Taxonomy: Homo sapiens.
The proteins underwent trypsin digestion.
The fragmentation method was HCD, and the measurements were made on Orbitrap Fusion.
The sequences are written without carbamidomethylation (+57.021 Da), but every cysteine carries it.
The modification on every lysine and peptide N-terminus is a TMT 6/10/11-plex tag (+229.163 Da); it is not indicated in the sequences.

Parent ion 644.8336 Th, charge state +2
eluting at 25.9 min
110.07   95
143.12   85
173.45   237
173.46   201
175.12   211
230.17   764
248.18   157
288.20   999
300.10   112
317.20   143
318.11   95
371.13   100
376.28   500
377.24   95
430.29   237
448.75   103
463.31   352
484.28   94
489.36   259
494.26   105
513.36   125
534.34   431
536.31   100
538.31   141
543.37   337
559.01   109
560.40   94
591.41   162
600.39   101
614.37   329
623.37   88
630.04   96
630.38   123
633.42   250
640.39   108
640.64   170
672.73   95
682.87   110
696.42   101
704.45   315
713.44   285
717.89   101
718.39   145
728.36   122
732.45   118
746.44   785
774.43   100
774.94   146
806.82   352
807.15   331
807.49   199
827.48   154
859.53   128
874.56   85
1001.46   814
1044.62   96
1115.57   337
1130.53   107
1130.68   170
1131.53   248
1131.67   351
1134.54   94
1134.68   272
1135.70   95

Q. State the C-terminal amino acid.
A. Arginine, symbol R.

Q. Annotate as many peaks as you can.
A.
- 175.12: y1 +R
- 288.20: y2 +L
- 377.24: b1 +F
- 728.36: b4 +MGY
- 1001.46: b7 +TGD
- 230.17: intact tag

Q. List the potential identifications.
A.
1) FMGYTGDLR (98%)
Probably co-isolated: VDVAVNCAGIAVASK (3+, m/z 644.71): y1 376.28, y2 463.31, y3 534.34, b4 614.37, y4 633.42, y5 704.45, b5 713.44, b6 827.48, y7 874.56, b9 1115.57